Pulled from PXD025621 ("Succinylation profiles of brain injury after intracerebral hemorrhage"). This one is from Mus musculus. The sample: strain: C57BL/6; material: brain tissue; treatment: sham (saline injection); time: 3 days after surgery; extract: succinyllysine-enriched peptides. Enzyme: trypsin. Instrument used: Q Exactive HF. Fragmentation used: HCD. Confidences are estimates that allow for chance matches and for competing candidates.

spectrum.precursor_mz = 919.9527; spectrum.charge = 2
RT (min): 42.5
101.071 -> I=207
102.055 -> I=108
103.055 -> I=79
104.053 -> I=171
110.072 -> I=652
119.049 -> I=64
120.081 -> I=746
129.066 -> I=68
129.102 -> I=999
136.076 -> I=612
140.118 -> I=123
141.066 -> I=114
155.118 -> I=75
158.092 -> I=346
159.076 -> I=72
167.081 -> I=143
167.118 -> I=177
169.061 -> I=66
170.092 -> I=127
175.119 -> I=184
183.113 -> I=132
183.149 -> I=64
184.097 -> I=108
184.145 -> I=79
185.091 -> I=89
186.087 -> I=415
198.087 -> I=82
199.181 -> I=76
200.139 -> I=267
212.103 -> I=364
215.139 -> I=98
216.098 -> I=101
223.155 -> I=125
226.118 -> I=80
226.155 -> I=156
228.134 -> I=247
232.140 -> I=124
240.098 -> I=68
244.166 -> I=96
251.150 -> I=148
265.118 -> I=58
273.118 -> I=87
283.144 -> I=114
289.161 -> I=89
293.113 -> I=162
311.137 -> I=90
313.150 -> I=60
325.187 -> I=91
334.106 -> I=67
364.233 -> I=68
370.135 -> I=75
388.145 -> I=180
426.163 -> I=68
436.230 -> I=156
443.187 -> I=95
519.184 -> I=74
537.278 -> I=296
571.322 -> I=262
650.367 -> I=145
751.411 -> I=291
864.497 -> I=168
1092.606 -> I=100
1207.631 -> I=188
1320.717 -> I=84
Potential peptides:
  NASDMIDK[Succinyl]LTLTFNR [firm, 99%]
Modified residues: succinylation on K8
Theoretical neutral mass: 1837.8880 Da
Precursor error: +1.5 ppm
Share of listed intensity explained: 35%
Protein match: ATP synthase F(1) complex subunit gamma, mitochondrial (Atp5f1c, Q91VR2)
Location: 263-277
Observed mass: 1837.891 Da
Ion assignments:
y1: 175.119
y2: 289.161
y3: 436.230
y4: 537.278
y5: 650.367
y6: 751.411
y7: 864.497
y8: 1092.606
y9: 1207.631
y10: 1320.717
b2: 186.087
b3: 273.118
b4: 388.145
b5: 519.184
b2-NH3: 169.061
b4-H2O: 370.135
a2: 158.092
internal SDM: 334.106
M immonium: 104.053
F immonium: 120.081